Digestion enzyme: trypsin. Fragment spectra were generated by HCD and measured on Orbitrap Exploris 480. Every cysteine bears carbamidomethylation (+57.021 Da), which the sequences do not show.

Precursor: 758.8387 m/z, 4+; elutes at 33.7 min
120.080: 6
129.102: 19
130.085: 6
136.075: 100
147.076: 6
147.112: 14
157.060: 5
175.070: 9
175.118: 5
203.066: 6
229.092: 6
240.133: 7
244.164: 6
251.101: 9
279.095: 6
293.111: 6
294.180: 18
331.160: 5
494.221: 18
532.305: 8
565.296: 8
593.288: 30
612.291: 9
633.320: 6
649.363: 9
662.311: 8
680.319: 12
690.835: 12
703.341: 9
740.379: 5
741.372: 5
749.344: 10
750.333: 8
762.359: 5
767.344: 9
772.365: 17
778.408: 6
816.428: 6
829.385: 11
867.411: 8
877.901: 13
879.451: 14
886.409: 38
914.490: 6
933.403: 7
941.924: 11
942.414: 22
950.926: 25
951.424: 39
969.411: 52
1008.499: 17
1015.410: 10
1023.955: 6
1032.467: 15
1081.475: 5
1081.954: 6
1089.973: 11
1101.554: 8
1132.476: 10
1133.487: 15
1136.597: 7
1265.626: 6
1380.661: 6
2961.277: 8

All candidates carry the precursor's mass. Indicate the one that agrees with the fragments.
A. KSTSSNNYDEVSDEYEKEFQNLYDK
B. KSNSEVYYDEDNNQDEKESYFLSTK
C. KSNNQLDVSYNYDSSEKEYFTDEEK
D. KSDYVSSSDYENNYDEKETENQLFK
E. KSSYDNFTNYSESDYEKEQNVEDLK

Answer: D, KSDYVSSSDYENNYDEKETENQLFK. In terms of matched b and y ions, the counts are 1 for A, 1 for B, 1 for C, 25 for D and 1 for E.

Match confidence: almost certain, 99%
Peak identities: 120.080 is immonium F, 129.102 is y1-H2O, 130.085 is y1-NH3, 136.075 is immonium Y, 147.076 is int(SS-CO), 147.112 is y1, 157.060 is int(SS-H2O), 175.070 is int(SS), 203.066 is int(SD), 229.092 is int(NN), 251.101 is int(DY-CO), 279.095 is int(DY), 293.111 is int(YE), 294.180 is y2, 331.160 is b3, 494.221 is b4, 565.296 is a5, 593.288 is b5, 633.320 is y10++, 649.363 is y5, 662.311 is b6-H2O, 680.319 is b6, 690.835 is y11++, 749.344 is b7-H2O, 750.333 is b7-NH3, 767.344 is b7, 772.365 is y12++, 778.408 is y6, 829.385 is y13++, 877.901 is y14-NH3++, 879.451 is y7, 886.409 is y14++, 941.924 is y15-H2O++, 942.414 is y15-NH3++, 950.926 is y15++, 951.424 is y15++ 13C, 969.411 is b9, 1008.499 is y8, 1023.955 is y16-NH3++, 1032.467 is y16++, 1089.973 is y17++, 1132.476 is b10, 1133.487 is y18++, 1136.597 is y9, 1265.626 is y10, 1380.661 is y11